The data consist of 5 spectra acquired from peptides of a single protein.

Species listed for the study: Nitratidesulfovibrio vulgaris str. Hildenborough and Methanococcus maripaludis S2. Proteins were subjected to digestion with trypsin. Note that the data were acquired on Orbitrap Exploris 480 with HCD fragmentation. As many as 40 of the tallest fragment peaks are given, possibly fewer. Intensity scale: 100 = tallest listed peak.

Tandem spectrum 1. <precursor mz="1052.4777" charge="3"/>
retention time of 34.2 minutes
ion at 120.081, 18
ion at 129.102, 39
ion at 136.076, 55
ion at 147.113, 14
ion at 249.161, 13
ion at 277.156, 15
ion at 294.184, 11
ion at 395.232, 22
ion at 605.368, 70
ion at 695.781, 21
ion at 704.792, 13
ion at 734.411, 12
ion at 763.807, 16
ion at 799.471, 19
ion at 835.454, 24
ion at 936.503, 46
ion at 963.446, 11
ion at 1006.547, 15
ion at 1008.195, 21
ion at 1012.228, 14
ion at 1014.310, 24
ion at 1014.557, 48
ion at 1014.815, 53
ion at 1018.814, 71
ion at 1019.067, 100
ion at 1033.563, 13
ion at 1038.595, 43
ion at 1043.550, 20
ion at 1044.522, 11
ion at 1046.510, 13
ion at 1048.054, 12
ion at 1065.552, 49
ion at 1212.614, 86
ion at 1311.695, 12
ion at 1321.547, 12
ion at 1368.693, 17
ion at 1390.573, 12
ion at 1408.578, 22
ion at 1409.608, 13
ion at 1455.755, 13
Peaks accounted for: y1 147.113, y2 294.184, y3 395.232, y5 605.368, y6 734.411, y7 835.454, y8 936.503, y9 1065.552, y10 1212.614, y11 1311.695, y12 1368.693, y13 1455.755, y24^2+ 1390.573, b2 277.156, b11 1321.547, b12 1408.578, b12^2+ 704.792, y1-18 129.102, b12-18^2+ 695.781, a2 249.161, immonium F 120.081, immonium Y 136.076
Match: LYVGDHYDEDNSYESGVFETTEPITFK
Confidence: near certain

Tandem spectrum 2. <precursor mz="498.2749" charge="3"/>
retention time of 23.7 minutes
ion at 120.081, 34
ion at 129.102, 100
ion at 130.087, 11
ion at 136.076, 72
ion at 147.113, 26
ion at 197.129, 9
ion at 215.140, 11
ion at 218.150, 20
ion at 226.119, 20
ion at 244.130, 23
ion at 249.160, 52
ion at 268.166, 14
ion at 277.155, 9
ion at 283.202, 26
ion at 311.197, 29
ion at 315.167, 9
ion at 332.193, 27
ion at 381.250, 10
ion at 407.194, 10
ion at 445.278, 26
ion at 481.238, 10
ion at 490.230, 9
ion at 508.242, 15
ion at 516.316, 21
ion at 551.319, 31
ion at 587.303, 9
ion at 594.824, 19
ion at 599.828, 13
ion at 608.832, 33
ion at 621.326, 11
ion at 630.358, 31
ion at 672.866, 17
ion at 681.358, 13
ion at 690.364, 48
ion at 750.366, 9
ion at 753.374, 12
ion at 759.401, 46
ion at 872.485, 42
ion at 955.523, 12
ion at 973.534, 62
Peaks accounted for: y1 147.113, y2 218.150, y3 332.193, y4 445.278, y5 516.316, y6 630.358, y7 759.401, y8 872.485, y9 973.534, y10^2+ 551.319, y11^2+ 608.832, y12^2+ 690.364, b2 277.155, b5 621.326, y1-18 129.102, y1-17 130.087, y3-17 315.167, y9-18 955.523, y11-18^2+ 599.828, y12-18^2+ 681.358, a2 249.160, int. TI-18 197.129, int. TI 215.140, int. DK 244.130, int. YDK 407.194, int. YDKT 508.242, immonium Y 136.076
Match: IYDKTIENALNAK
Confidence: near certain

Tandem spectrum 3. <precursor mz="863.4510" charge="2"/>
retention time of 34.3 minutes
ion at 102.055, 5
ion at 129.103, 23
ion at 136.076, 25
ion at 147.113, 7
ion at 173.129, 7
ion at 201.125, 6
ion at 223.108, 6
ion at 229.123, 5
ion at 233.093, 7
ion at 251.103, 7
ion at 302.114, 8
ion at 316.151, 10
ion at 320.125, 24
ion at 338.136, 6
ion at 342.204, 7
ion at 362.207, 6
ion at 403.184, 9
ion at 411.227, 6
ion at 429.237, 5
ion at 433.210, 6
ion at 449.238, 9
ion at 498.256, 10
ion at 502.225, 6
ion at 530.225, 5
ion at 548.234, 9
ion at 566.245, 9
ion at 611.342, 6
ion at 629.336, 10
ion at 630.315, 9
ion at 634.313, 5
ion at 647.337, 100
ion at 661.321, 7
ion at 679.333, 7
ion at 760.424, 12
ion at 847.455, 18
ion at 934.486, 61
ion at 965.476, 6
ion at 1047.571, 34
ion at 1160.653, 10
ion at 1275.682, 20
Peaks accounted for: y1 147.113, y3 362.207, y4 449.238, y6 647.337, y7 760.424, y8 847.455, y9 934.486, y10 1047.571, y11 1160.653, y12 1275.682, b2 251.103, b3 338.136, b5 566.245, b6 679.333, y1-18 129.103, y6-17 630.315, b2-18 233.093, b3-18 320.125, b4-18 433.210, b5-18 548.234, b6-18 661.321, a2 223.108, int. SI-28 173.129, int. SI 201.125, int. SID 316.151, int. IDL 342.204, int. SSID 403.184, int. SIDL 429.237, immonium Y 136.076
Match: YSSIDLLSSIPTSTNK
Confidence: near certain

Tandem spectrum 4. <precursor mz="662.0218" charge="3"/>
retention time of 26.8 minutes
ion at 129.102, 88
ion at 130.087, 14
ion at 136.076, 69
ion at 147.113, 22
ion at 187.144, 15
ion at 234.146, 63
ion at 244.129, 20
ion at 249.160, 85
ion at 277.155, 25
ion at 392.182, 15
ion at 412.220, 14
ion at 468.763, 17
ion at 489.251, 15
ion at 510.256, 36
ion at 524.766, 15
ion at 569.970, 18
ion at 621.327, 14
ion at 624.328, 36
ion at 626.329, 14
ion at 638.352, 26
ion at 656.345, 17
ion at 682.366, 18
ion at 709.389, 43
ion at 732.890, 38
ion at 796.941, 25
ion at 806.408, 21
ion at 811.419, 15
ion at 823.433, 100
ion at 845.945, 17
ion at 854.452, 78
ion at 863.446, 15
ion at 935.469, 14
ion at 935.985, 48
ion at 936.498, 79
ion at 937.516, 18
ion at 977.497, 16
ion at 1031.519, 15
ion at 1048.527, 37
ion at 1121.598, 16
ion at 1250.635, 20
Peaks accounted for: y1 147.113, y2 234.146, y4 510.256, y5 638.352, y6 709.389, y7 823.433, y7^2+ 412.220, y8^2+ 468.763, y10 1121.598, y11 1250.635, y12^2+ 682.366, y13^2+ 732.890, y14^2+ 796.941, y15^2+ 854.452, y15^3+ 569.970, y16^2+ 935.985, y16^3+ 624.328, b2 277.155, b3 392.182, b5 621.327, b7 863.446, b8 977.497, b8^2+ 489.251, b9 1048.527, b9^2+ 524.766, y1-18 129.102, y1-17 130.087, y7-17 806.408, y15-17^2+ 845.945, a2 249.160, prec-17^3+ 656.345, int. DK 244.129, immonium Y 136.076
Match: IYDKTIENALNAKFESK
Confidence: near certain

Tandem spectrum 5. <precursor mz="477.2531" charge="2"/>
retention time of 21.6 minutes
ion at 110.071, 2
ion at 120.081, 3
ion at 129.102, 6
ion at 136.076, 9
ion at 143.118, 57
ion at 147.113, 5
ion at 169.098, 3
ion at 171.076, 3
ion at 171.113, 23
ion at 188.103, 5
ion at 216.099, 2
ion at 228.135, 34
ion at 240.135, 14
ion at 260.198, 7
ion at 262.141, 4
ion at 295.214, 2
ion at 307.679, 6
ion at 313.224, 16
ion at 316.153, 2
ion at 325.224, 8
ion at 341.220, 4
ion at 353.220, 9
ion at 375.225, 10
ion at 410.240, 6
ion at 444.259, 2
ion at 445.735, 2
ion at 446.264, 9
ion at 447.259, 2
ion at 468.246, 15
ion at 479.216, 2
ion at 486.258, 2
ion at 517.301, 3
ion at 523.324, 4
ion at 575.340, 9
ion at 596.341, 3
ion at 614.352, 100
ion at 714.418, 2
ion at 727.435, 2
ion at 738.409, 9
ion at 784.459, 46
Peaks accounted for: y1 147.113, y2 260.198, y3 375.225, y5 575.340, y6 738.409, b2 216.099, y1-18 129.102, a2 188.103, prec-18^2+ 468.246, immonium Y 136.076
Match: NTYSIDLK
Confidence: near certain
Probably mixed in: AVGIPAAIDK (2+), giving b2 171.113, b3 228.135, y2 262.141, b4 341.220, y4 446.264, y5 517.301, y6 614.352, y7 727.435, y8 784.459

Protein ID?
Uncharacterized protein (MMP1719, Q6LWJ0, Methanococcus maripaludis).

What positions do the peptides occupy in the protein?
IYDKTIENALNAK (308-320), IYDKTIENALNAKFESK (308-324), LYVGDHYDEDNSYESGVFETTEPITFK (470-496), NTYSIDLK (503-510), YSSIDLLSSIPTSTNK (689-704).

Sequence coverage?
68 of its 884 residues (8%).